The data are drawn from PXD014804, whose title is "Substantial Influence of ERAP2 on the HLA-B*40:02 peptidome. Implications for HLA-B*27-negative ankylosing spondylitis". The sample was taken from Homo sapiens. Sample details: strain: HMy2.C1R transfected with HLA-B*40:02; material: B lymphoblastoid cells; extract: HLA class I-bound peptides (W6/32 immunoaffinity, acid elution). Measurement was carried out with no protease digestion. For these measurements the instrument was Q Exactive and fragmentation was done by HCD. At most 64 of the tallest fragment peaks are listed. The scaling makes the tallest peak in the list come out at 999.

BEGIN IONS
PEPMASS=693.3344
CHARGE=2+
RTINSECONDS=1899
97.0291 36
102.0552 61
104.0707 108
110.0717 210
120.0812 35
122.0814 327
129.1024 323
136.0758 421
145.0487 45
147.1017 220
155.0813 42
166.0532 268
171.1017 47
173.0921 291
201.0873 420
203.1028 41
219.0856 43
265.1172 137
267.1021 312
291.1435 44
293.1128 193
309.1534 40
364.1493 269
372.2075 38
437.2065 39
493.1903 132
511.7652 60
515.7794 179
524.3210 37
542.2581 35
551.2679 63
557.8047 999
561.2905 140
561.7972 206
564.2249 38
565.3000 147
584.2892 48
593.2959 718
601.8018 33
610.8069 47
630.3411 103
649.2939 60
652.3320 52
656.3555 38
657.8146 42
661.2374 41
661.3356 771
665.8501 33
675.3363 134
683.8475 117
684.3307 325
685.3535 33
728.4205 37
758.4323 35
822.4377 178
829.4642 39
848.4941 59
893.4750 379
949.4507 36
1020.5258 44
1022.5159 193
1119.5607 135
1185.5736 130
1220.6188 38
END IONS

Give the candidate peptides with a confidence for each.
AEYEAEKKGLTM(ox)
Assignment confidence: secure
Alternative assignments: n/a

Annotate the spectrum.
  102.06 E immonium
  136.08 Y immonium
  166.05 y1
  173.09 a2
  201.09 b2
  203.10 y2-CH4SO
  265.12 internal EY-CO
  267.10 y2
  293.11 internal EY
  364.15 b3
  437.21 y4
  493.19 b4
  511.77 y9²⁺
  561.29 y10-CH4SO²⁺
  564.22 b5
  565.30 y5
  584.29 y10-H2O²⁺
  593.30 y10²⁺
  601.80 b11-H2O²⁺
  610.81 b11²⁺
  649.29 y11-NH3²⁺
  657.81 y11²⁺
  661.34 precursor-CH4SO²⁺
  684.33 precursor-H2O²⁺
  822.44 y7
  893.48 y8
  949.45 b8
  1022.52 y9
  1119.56 b10
  1185.57 y10
  1220.62 b11

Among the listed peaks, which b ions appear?
b2, b3, b4, b5, b8, b10 and b11.